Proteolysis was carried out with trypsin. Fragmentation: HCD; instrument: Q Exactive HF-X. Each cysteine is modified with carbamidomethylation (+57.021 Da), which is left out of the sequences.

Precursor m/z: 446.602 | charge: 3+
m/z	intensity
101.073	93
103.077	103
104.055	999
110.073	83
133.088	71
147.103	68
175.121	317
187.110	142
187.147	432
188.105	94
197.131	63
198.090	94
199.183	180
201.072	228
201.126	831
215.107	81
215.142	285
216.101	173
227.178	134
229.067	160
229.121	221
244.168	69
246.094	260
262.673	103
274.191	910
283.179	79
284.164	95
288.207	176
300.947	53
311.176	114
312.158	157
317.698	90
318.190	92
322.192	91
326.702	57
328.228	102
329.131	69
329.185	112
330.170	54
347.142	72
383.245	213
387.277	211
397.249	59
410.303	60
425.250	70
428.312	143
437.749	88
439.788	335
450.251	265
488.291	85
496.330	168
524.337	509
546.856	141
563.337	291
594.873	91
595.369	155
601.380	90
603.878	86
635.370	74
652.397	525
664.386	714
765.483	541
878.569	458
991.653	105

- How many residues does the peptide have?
  Residues: 11.

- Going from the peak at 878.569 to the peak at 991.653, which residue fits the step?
  A difference of 113.084 is observed; it matches leucine or isoleucine (L/I), residue mass 113.084.

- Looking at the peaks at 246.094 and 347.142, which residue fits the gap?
  The residue mass of threonine (T) is 101.048, which matches the gap of 101.048.

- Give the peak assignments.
  175.121	y(1) +R
288.207	y(2) +I
387.277	y(3) +V
524.337	y(4) +H
262.673	y(4)^2
652.397	y(5) +Q
326.702	y(5)^2
765.483	y(6) +L
383.245	y(6)^2
878.569	y(7) +L
439.788	y(7)^2
991.653	y(8) +L
496.330	y(8)^2
546.856	y(9)^2 +T
603.878	y(10)^2 +N
246.094	b(2) +MN
347.142	b(3) +T
635.370	y(5)-NH3
318.190	y(5)-NH3^2
594.873	y(10)-H2O^2
595.369	y(10)-NH3^2
229.067	b(2)-NH3
329.131	b(3)-H2O
187.147	internal TL-CO
188.105	internal NT-CO
197.131	internal TL-H2O
198.090	internal NT-H2O
199.183	internal LL-CO
215.142	internal TL
216.101	internal NT
227.178	internal LL
311.176	internal NTL-H2O
328.228	internal TLL
329.185	internal NTL
101.073	imm Q
104.055	imm M
110.073	imm H

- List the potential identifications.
  MNTLLLQHVIR - very strong
Likely interfering peptide: DLTLQFR, charge 2, m/z 446.75; its peaks: b(2) 229.121, y(2) 322.192, b(3) 330.170, y(3) 450.251, y(4) 563.337, y(5) 664.386